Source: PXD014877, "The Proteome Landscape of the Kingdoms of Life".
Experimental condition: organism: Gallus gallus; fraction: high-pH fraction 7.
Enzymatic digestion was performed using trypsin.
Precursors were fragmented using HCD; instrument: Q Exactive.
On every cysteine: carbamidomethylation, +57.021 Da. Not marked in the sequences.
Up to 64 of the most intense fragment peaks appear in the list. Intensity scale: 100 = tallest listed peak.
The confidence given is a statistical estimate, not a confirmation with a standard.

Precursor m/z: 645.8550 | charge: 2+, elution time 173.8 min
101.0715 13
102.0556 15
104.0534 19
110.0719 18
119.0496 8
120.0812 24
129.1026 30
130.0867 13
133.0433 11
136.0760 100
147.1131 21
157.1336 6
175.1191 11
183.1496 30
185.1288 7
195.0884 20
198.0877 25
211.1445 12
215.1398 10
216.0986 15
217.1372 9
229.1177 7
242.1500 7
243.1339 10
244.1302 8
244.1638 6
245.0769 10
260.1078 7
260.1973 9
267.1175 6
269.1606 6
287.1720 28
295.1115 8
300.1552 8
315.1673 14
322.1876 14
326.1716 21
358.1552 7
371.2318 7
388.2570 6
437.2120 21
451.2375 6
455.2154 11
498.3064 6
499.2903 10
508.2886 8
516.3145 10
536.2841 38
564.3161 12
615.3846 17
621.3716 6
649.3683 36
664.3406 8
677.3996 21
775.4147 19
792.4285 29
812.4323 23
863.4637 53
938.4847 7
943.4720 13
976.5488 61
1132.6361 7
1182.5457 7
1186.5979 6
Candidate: ASGVLADIIEFR [confident]
Modified residues: none
Molecular formula: C58H95N15O18
Calculated monoisotopic mass: 1289.6980 Da
Backbone bonds with an ion: 9 of 11
Source protein: THO complex subunit 2 (THOC2, A0A8V0YJR6)
Residues: 63-74
Protein's organism: Gallus gallus
Observed mass: 1289.695 Da
Specificity: one end was not made by the enzyme
Ion assignments: 102.0556 [imm E] | 120.0812 [imm F] | 175.1191 [y1] | 198.0877 [b3-H2O] | 216.0986 [b3] | 244.1302 [internal SGV] | 287.1720 [a4] | 300.1552 [internal LAD] | 315.1673 [b4] | 322.1876 [y2] | 499.2903 [b6] | 564.3161 [y4] | 677.3996 [y5] | 792.4285 [y6] | 863.4637 [y7] | 976.5488 [y8] | 1132.6361 [y10]